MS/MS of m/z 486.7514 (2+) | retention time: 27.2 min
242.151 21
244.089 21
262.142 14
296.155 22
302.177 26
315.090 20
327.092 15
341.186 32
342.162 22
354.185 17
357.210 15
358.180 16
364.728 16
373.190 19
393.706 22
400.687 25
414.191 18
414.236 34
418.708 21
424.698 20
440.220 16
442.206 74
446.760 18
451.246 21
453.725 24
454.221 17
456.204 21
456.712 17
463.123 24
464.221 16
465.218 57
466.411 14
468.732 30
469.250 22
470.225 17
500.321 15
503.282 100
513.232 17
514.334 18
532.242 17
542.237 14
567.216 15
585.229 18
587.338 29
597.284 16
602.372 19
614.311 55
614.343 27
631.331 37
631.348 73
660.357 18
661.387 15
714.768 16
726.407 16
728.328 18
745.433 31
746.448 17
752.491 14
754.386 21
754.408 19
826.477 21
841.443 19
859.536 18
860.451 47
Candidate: (ac)-ADLQLQDK (good)
Molecular formula: C41H69N11O16
Mass error: -4.2 ppm
Intensity explained: 20%
Backbone bonds with an ion: 3 of 7
Neutral mass: 971.488 Da
Order taken from the database: A1-L3, L5-Q6, D7-K8
Peak labels:
262.142: y_2
503.282: y_4
631.348: y_5
342.162: b_3
470.225: b_4
614.311: y_5-NH3
726.407: y_6-H2O
841.443: y_7-H2O

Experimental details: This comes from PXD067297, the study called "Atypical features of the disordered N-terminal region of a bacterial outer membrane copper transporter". Origin (species): Caulobacter vibrioides NA1000. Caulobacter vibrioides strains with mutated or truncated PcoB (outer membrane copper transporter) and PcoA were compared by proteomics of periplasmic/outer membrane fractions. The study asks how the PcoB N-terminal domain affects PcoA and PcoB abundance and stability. The sample: strain: NA1000; medium: PYE. The peptides come from proteins digested with trypsin. Analysis was carried out on timsTOF Pro.